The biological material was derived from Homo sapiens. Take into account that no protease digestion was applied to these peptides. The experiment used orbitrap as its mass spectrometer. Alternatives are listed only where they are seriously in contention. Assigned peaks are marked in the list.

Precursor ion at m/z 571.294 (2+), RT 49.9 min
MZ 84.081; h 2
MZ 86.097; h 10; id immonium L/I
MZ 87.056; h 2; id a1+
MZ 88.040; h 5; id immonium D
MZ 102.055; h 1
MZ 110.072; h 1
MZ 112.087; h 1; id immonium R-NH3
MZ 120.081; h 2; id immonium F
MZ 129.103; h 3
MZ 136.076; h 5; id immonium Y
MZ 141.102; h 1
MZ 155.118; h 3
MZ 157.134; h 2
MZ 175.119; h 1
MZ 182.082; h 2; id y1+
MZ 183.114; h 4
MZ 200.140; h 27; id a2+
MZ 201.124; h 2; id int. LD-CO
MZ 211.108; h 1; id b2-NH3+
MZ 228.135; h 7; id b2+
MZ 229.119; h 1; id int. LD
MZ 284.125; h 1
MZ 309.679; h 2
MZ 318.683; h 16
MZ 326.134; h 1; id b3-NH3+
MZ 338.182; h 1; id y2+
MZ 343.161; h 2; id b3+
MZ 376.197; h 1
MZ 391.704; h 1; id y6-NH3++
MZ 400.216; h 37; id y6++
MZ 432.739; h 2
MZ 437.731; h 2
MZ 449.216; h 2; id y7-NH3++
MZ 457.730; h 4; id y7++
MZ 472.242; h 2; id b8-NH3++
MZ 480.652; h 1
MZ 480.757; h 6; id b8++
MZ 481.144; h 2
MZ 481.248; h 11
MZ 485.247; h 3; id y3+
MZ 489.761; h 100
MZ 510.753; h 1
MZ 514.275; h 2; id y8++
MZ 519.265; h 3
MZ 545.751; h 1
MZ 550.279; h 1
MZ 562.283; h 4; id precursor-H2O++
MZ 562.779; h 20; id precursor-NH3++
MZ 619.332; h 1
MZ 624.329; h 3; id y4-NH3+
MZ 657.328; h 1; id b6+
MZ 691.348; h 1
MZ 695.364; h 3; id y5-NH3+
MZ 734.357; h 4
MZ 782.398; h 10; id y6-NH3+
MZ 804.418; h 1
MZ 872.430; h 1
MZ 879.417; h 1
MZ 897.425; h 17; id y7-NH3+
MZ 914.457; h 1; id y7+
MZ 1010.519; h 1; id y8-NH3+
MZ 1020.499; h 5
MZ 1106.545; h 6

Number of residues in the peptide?
A total of 9 residues.

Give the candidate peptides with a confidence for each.
NLDSARFRY (very strong)

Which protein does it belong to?
L-lactate dehydrogenase C chain (LDHC, P07864), residues 164 to 172 (shared; other genes: 3).

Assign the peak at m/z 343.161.
m/z 343.161, ion b3+, the first 3 residues (NLD), charge 1+.

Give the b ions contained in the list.
b2, b3, b6 and b8.